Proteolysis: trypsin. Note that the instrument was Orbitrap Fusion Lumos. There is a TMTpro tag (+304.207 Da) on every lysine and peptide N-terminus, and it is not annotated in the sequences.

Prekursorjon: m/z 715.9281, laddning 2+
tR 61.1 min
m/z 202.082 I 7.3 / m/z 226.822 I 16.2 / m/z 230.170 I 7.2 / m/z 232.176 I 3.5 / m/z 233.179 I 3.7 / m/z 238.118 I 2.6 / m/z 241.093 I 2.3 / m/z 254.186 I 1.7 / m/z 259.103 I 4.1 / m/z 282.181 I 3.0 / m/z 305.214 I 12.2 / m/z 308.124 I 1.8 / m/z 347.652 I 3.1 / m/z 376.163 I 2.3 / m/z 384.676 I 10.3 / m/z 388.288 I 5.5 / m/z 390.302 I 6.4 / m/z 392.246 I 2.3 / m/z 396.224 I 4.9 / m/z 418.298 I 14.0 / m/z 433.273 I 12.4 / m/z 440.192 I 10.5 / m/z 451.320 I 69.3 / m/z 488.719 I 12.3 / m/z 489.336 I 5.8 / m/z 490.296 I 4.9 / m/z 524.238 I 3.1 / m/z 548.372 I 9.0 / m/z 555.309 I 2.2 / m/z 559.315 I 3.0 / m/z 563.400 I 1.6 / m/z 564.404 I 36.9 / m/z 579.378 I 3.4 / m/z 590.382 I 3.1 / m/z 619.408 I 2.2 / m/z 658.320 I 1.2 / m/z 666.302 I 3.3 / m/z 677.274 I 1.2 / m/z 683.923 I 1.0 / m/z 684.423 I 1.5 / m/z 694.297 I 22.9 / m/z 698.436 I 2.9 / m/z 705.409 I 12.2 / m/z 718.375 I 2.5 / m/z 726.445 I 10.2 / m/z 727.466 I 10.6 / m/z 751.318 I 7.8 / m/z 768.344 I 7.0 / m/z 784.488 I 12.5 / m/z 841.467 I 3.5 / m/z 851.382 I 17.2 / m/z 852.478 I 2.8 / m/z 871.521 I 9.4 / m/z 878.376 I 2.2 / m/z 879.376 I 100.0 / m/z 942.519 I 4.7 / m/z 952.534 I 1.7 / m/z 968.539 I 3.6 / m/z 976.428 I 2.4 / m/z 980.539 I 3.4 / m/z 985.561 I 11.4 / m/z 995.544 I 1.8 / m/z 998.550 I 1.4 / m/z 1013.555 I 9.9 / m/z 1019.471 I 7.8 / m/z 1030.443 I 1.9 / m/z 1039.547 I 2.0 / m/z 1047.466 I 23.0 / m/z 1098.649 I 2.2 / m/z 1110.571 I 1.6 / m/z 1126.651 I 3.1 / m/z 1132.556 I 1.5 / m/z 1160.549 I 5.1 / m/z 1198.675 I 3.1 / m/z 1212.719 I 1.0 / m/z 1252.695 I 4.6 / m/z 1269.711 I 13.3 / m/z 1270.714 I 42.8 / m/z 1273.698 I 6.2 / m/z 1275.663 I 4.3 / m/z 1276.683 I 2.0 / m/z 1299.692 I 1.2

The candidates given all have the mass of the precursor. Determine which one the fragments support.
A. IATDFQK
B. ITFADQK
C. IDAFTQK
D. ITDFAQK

Candidate A, IATDFQK.

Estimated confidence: 0.99
Ions assigned: 305.214 [tag ion] | 390.302 [a1+] | 418.298 [b1+] | 451.320 [y1+] | 489.336 [b2+] | 579.378 [y2+] | 590.382 [b3+] | 705.409 [b4+] | 726.445 [y3+] | 841.467 [y4+] | 852.478 [b5+] | 942.519 [y5+] | 980.539 [b6+] | 995.544 [y6-H2O+] | 1013.555 [y6+]